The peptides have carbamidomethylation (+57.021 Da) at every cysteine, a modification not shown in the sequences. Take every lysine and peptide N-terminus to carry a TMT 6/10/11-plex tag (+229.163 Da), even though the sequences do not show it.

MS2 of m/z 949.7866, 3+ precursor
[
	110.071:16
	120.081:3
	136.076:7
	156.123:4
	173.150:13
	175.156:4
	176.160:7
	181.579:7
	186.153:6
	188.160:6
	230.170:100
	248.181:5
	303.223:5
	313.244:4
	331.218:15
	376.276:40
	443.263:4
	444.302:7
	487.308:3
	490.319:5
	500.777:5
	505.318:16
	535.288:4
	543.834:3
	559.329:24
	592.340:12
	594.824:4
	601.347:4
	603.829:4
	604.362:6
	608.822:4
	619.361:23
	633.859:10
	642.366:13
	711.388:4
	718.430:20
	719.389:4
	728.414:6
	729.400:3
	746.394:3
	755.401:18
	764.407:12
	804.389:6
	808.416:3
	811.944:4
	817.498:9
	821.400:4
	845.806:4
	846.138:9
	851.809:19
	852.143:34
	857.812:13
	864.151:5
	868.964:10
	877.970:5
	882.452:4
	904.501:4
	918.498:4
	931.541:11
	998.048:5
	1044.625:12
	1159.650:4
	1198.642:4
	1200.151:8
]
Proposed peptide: TLDT[Phospho]S[Phospho]KDT[Phospho]QDINVVNEK 40%; other 60%
Measured neutral mass: 2846.338 Da
Labelled peaks: {"tag ion": 230.17, "y1": 376.28, "b3": 559.33, "y3": 619.36, "y4": 718.43, "y2": 505.32, "b1": 331.22, "b4-H3PO4": 642.37, "y7": 1044.63, "y6": 931.54, "y5": 817.50, "b2": 444.30, "a1": 303.22, "y8": 1159.65, "y3-H2O": 601.35, "y2-H2O": 487.31}

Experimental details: Species: Plasmodium falciparum 3D7. The sample: strain: 3D7 DiCre PP7-HA:loxP; material: schizonts (saponin-lysed parasite pellet); medium: RPMI 1640 with Albumax II in human erythrocytes; extract: SMOAC phosphopeptide enrichment, basic reversed-phase fractionation; tmt channels: vehicle (DMSO) vs rapamycin-induced PP7 disruption, 5 each; fraction: fraction 4. Digested with trypsin. The instrument in this experiment was Orbitrap Eclipse; ions were fragmented by HCD.